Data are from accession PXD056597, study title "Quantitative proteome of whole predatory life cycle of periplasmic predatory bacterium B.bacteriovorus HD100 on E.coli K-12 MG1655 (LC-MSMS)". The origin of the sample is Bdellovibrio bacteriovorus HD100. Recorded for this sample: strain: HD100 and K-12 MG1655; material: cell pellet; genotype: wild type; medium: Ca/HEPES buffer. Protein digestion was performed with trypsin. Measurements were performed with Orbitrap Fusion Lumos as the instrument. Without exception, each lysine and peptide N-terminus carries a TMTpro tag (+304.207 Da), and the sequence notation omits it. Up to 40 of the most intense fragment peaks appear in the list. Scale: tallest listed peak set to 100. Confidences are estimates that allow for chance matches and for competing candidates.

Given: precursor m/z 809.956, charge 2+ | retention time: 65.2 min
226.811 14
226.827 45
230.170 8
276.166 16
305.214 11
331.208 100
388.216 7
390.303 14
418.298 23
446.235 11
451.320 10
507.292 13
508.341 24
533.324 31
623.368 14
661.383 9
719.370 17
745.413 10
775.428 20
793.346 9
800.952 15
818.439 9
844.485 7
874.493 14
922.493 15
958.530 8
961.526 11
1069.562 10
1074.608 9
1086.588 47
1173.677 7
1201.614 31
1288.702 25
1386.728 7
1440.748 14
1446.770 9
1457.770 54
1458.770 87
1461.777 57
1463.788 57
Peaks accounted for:
331.208,y3
1086.588,y10
533.324,b2
1201.614,y11
1288.702,b9
418.298,b1
775.428,b4
800.952,parent-H2O++
390.303,a1
874.493,b5
961.526,b6
446.235,y4
305.214,cleaved tag
745.413,y7
1069.562,y10-NH3
1074.608,b7
661.383,b3
958.530,y9
1173.677,b8
844.485,y8
Possible sequences:
- IDQNVSLVDVGR: near certain, 99%
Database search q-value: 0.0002
Protein match: Sulfatase N-terminal domain-containing protein (Bd0476, Q6MQJ0)
Observed mass: 1617.897 Da
Residues whose order the peaks leave open: V10-R12